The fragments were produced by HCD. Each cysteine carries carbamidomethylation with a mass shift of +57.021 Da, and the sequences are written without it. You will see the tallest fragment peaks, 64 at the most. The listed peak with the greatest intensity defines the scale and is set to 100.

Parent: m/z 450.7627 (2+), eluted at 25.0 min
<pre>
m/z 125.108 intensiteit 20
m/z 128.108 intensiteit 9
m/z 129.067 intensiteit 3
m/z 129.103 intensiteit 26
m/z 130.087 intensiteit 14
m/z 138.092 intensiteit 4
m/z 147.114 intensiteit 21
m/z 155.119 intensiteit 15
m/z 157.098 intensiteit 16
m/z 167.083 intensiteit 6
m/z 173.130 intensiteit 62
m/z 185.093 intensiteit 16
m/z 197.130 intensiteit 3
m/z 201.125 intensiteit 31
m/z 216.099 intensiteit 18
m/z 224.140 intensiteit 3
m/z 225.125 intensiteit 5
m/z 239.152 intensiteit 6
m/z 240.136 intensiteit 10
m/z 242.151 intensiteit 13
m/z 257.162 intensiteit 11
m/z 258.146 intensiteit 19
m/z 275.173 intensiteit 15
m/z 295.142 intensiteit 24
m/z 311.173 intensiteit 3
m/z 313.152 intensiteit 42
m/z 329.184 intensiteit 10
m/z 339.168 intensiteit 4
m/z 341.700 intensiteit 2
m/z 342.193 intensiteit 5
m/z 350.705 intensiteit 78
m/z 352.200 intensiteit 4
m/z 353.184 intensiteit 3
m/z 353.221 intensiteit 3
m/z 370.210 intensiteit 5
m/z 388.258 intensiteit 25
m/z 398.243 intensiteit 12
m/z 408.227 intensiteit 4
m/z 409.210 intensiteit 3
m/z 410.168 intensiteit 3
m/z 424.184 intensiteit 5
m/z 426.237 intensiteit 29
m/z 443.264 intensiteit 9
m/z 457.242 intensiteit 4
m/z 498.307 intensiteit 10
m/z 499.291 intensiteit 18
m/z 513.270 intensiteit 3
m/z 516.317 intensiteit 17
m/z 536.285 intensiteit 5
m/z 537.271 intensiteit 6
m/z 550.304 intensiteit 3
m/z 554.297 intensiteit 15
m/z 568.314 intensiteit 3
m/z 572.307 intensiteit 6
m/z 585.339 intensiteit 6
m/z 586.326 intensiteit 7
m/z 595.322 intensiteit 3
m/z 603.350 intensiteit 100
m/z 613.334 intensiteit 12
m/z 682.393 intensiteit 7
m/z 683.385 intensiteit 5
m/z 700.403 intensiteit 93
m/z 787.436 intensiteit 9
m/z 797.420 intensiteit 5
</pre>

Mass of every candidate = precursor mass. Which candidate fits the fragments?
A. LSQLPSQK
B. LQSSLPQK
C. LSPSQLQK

C, LSPSQLQK.

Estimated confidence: 0.99
Fragment annotation: 129.103 [y(1)-H2O]; 130.087 [y(1)-NH3]; 147.114 [y(1)]; 157.098 [internal SP-CO]; 167.083 [internal SP-H2O]; 173.130 [a(2)]; 185.093 [internal SP]; 201.125 [b(2)]; 216.099 [internal SQ]; 242.151 [internal QL]; 257.162 [y(2)-H2O]; 258.146 [y(2)-NH3]; 275.173 [y(2)]; 295.142 [internal PSQ-H2O]; 311.173 [internal SQL-H2O]; 313.152 [internal PSQ]; 329.184 [internal SQL]; 341.700 [y(6)-H2O 2+]; 342.193 [y(6)-NH3 2+]; 350.705 [y(6) 2+]; 370.210 [internal QLQ]; 388.258 [y(3)]; 426.237 [internal PSQL]; 457.242 [internal SQLQ]; 498.307 [y(4)-H2O]; 499.291 [y(4)-NH3]; 513.270 [b(5)]; 516.317 [y(4)]; 554.297 [internal PSQLQ]; 585.339 [y(5)-H2O]; 586.326 [y(5)-NH3]; 603.350 [y(5)]; 682.393 [y(6)-H2O]; 700.403 [y(6)]; 787.436 [y(7)]